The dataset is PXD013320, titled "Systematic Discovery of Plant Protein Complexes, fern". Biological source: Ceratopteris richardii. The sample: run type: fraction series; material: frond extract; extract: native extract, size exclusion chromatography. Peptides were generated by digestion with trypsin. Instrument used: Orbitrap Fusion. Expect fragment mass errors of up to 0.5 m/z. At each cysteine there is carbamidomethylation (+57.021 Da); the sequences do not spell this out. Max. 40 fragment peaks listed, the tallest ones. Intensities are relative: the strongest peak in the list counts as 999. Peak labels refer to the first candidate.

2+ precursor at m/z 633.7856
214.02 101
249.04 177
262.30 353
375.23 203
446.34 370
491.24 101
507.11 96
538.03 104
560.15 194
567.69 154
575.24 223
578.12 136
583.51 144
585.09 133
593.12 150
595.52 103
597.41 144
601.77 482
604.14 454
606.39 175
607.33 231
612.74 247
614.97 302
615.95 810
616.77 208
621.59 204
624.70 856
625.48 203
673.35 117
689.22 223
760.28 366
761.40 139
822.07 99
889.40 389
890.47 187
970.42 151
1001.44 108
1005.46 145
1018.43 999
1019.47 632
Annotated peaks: 262.30: y2, 375.23: y3, 446.34: y4, 575.24: y5, 689.22: y6, 760.28: y7, 889.40: y8, 1018.43: y9, 583.51: y10++, 249.04: b2, 507.11: b4, 578.12: b5, 1005.46: b9, 1001.44: y9-NH3, 560.15: b5-H2O, 624.70: p-H2O++, 761.40: y7 isotope, 890.47: y8 isotope, 1019.47: y9 isotope
Candidates, best first:
1. TM[Oxidation]EEANEAISR (prob. 0.99)
Mods: oxidation on M2
Formula: C49H83N15O22S
Share of listed intensity explained: 56%
Taxon: Ceratopteris richardii
Stretches of unproven order: S10-R11